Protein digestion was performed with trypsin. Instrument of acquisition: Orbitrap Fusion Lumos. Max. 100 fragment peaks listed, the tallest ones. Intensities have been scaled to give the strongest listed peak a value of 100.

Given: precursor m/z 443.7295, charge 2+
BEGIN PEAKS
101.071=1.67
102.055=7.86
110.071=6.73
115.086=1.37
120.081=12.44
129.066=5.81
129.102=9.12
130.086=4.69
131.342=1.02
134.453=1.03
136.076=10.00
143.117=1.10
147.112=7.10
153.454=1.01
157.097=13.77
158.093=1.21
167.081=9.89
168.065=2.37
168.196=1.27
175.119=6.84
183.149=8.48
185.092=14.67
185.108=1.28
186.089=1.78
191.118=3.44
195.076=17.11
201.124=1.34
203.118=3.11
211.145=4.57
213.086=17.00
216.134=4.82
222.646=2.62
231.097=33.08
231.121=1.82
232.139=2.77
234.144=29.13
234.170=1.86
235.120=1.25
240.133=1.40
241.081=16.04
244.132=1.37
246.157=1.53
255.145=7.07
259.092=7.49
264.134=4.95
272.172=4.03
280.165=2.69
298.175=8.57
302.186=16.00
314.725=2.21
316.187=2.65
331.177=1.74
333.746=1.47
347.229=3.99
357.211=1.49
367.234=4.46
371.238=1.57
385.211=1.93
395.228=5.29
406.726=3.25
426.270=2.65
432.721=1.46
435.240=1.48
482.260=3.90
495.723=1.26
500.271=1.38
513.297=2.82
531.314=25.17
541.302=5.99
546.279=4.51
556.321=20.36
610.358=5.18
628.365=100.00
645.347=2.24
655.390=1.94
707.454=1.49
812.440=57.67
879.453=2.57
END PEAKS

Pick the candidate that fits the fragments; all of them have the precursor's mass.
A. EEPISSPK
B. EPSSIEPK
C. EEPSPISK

C, that is, EEPSPISK. How many b and y ions match? 4 for A, 1 for B and 7 for C.

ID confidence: confident, 99%
Assigned peaks: 147.112 (y1) | 234.144 (y2) | 347.229 (y3) | 222.646 (y4^2) | 531.314 (y5) | 628.365 (y6) | 259.092 (b2) | 129.102 (y1-18) | 130.086 (y1-17) | 216.134 (y2-18) | 426.270 (y4-18) | 513.297 (y5-18) | 610.358 (y6-18) | 241.081 (b2-18) | 102.055 (a1) | 231.097 (a2) | 157.097 (internal-PS-28) | 167.081 (internal-PS-18) | 183.149 (internal-PI-28) | 185.092 (internal-PS) | 201.124 (internal-IS) | 211.145 (internal-PI) | 280.165 (internal-SPI-18) | 298.175 (internal-SPI) | 385.211 (internal-SPIS) | 395.228 (internal-PSPI) | 482.260 (internal-PSPIS)